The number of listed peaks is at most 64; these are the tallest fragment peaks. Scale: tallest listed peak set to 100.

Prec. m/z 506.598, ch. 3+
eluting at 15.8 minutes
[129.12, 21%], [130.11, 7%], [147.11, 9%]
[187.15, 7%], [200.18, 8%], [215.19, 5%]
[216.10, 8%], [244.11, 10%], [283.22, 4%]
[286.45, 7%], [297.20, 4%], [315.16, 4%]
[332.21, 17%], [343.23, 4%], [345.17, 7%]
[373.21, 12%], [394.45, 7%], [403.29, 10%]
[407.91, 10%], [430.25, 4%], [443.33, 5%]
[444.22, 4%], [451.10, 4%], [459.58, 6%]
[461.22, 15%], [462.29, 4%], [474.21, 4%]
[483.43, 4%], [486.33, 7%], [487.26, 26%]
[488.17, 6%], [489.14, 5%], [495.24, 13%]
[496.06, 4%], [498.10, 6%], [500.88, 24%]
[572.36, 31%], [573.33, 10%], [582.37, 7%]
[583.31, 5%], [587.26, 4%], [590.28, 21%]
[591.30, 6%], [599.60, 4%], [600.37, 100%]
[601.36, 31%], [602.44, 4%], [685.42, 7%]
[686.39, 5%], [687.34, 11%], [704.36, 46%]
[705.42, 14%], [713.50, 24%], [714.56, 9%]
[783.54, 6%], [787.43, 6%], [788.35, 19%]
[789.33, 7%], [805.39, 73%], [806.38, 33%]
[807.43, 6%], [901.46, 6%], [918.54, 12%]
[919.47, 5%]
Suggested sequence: KVSDGIITNEEGQK 0.99
Mods: none
Bonds covered: 9 of 13
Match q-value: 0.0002
Protein's organism: Ruminiclostridium cellulolyticum
Measured neutral mass: 1516.772 Da
Annotated peaks: y1-H2O (129.12), y1 (147.11), a2 (200.18), b5²⁺ (244.11), b3-H2O (297.20), y3 (332.21), y7²⁺ (403.29), b8²⁺ (407.91), b4 (430.25), y4-H2O (443.33), y4 (461.22), y4 M+1 (462.29), b5 (487.26), b5 M+1 (488.17), parent-H2O³⁺ (500.88), a6 or y5-H2O (572.36), b6-H2O (582.37), y5 (590.28), y5 M+1 (591.30), b6 (600.37), b6 M+1 (601.36), y6-NH3 (687.34), y6 (704.36), y6 M+1 (705.42), b7 (713.50), b7 M+1 (714.56), y7-NH3 (788.35), y7-NH3 M+1 (789.33), y7 (805.39), y7 M+1 (806.38), y8-NH3 (901.46), y8 (918.54), y8 M+1 (919.47)

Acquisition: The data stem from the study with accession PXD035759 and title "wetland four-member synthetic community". Cell pellets lysed in SDS/DTT buffer at 60 °C, TCA/acetone precipitation, filter-aided sample preparation with Trypsin/LysC digestion; 2D-LC-MS/MS, label-free, on an Orbitrap instrument. Sample details: organism: Ruminiclostridium cellulolyticum + Desulfovibrio vulgaris + Methanospirillum hungatei + Methanosaeta concilii; strain: H10 + Hildenborough + JF-1 + GP6; material: cells (quad-culture cell pellet); medium: modified VM medium with 10 g/L cellulose. The sample was digested using trypsin. The measurements used LTQ Orbitrap Elite as the mass spectrometer and HCD for fragmentation. Expect fragment mass errors of up to 0.5 m/z.